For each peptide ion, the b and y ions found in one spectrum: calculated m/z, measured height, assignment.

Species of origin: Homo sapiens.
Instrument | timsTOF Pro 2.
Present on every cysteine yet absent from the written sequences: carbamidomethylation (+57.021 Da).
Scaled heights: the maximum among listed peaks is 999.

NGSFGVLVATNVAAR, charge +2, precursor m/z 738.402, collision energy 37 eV
406.172,212 <b4>
562.262,330 <b6>
631.352,406 <y6>
702.389,381 <y7>
801.458,999 <y8>
914.542,398 <y9>
1060.542,364 <b11>
1070.632,542 <y11>
1217.700,93 <y12>

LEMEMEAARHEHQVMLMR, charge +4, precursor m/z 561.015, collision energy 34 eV
243.134,827 <b2>
419.243,745 <y3>
522.260,708 <y8++>
550.284,507 <y4>
649.352,500 <y5>
668.840,373 <y10++>
704.358,581 <y11++>
739.877,693 <y12++>
777.411,999 <y6>
804.398,477 <y13++>
869.919,626 <y14++>
914.470,373 <y7>
934.440,865 <y15++>

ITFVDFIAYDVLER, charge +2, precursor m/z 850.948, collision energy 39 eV
215.139,402 <b2>
362.207,564 <b3>
417.246,338 <y3>
461.276,587 <b4>
516.314,513 <y4>
576.303,389 <b5>
631.341,148 <y5>
723.371,185 <b6>
794.404,120 <y6>
836.455,231 <b7>
865.441,999 <y7>
907.492,328 <b8>
978.525,467 <y8>
1070.556,301 <b9>
1125.594,379 <y9>
1240.621,439 <y10>
1339.689,102 <y11>
1486.758,102 <y12>

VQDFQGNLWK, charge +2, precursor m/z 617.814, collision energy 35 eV
333.192,999 <y2>
343.161,291 <b3>
560.319,608 <y4>
617.341,481 <y5>
618.288,745 <b5>
745.399,726 <y6>
789.353,645 <b7>
892.468,418 <y7>
902.437,245 <b8>
1007.495,463 <y8>
1135.553,490 <y9>

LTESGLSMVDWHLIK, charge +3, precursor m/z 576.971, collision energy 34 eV
344.182,685 <b3>
373.281,171 <y3>
455.761,590 <y7++>
510.340,961 <y4>
521.281,885 <y8++>
564.797,580 <y9++>
621.339,733 <y10++>
649.850,695 <y11++>
696.419,999 <y5>
811.446,647 <y6>
910.515,714 <y7>
1041.555,599 <y8>
1128.587,219 <y9>
1385.725,171 <y12>

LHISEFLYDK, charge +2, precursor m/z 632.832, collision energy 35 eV
251.150,781 <b2>
262.140,490 <y2>
364.234,509 <b3>
425.203,999 <y3>
538.287,672 <y4>
727.377,381 <b6>
814.398,436 <y6>
901.430,527 <y7>
1014.514,164 <y8>

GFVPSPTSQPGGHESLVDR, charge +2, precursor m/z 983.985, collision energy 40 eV
589.330,999 <y5>
773.383,614 <b8>
901.441,698 <b9>
969.475,493 <y9>
998.494,481 <b10>
1055.516,614 <b11>
1066.528,409 <y10>
1249.596,638 <b13>
1566.751,385 <y15>

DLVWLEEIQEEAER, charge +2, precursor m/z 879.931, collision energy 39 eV
229.118,624 <b2>
304.162,690 <y2>
328.187,486 <b3>
375.199,204 <y3>
504.241,427 <y4>
514.266,440 <b4>
627.350,743 <b5>
633.284,519 <y5>
756.393,532 <b6>
761.342,999 <y6>
874.427,59 <y7>
885.435,315 <b7>
998.519,598 <b8>
1003.469,414 <y8>
1132.512,828 <y9>
1245.596,762 <y10>
1384.663,526 <b11>
1431.675,243 <y11>